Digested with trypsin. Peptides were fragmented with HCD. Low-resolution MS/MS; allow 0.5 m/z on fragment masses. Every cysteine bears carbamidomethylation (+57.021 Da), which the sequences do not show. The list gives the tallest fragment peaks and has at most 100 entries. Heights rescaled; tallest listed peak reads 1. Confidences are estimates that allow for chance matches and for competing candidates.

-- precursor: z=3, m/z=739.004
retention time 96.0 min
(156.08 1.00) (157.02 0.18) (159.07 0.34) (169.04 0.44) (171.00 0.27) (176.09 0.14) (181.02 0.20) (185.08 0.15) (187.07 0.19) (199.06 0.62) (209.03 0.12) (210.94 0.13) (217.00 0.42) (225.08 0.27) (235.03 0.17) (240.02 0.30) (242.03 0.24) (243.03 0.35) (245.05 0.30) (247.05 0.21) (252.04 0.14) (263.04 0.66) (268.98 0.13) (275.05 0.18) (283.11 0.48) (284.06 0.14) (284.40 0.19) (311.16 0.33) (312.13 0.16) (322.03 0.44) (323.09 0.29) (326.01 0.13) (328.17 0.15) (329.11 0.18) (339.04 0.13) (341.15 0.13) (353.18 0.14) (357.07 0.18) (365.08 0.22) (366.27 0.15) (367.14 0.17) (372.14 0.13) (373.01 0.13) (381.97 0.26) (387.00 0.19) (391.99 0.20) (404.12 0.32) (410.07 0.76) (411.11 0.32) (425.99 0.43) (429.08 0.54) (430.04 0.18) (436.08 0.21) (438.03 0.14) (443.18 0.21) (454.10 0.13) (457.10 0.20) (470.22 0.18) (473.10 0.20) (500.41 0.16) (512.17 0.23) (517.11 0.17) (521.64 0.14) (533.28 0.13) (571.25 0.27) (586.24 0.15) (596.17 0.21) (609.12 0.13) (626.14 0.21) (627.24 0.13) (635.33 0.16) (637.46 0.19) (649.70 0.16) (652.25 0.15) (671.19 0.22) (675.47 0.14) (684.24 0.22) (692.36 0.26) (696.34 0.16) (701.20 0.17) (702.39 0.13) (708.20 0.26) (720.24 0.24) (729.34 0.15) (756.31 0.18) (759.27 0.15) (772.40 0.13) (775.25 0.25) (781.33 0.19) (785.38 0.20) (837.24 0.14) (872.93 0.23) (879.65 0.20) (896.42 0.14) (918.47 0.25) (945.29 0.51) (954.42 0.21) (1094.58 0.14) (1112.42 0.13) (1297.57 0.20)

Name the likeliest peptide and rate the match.
FDFYFPTPAALCNEIWSH
Certainty: firm, 99%

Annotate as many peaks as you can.
156.08 = y1; 410.07 = b3; 263.04 = b2; 429.08 = y3; 945.29 = y7; 243.03 = y2; 159.07 = immonium W; 245.05 = b2-H2O; 720.24 = b5; 671.19 = y5; 785.38 = y6; 1297.57 = y11; 430.04 = y3+i; 235.03 = a2; 649.70 = y11(2+); 837.24 = b14(2+)

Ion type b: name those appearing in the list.
b2, b3, b5 and b14.

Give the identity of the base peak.
What appears at m/z 156.08 is y1, namely the last residue (H), charge 1+.